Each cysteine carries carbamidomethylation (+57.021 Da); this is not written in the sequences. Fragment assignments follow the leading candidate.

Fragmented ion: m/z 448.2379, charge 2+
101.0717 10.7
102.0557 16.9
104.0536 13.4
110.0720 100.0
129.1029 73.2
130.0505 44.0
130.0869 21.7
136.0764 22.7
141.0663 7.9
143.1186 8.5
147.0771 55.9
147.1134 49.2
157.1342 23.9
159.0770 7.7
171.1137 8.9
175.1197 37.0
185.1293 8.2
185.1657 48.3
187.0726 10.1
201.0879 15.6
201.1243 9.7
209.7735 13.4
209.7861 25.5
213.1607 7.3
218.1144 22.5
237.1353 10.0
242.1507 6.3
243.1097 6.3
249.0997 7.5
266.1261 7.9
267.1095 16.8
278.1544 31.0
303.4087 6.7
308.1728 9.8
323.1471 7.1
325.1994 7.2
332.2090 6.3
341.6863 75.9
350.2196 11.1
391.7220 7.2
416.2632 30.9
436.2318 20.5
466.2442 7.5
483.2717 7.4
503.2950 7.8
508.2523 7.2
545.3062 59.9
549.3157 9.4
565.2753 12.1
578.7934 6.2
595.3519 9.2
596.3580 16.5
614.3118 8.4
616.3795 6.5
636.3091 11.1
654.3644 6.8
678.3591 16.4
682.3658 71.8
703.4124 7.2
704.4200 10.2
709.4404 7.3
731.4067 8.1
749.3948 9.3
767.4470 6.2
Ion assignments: 147.08 is y1 +Q, 218.11 is y2 +A, 171.11 is b2 +IG, 308.17 is b3 +H, 436.23 is b4 +Q, 549.32 is b5 +L, 678.36 is b6 +E, 749.39 is b7 +A, 130.05 is y1-NH3, 201.09 is y2-NH3, 143.12 is a2, 323.15 is int(GHQ), 508.25 is int(HQLE), 101.07 is imm(Q), 102.06 is imm(E), 110.07 is imm(H)
First choice: IGHQLEAQ 99%
Molecular formula: C38H62N12O13
Calculated monoisotopic mass: 894.4559 Da
Bond coverage: 6 of 7
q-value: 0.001
Source protein: aldehyde dehydrogenase (NAD(+)) (Aldh7A1, Q8SXQ1)
Protein positions: 358-365
Organism: Drosophila melanogaster
Specificity: one end was not made by the enzyme

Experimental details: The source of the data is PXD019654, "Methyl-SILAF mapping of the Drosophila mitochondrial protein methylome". The material is from Drosophila melanogaster. Proteolytic enzyme: trypsin. The peptide ions were fragmented by HCD.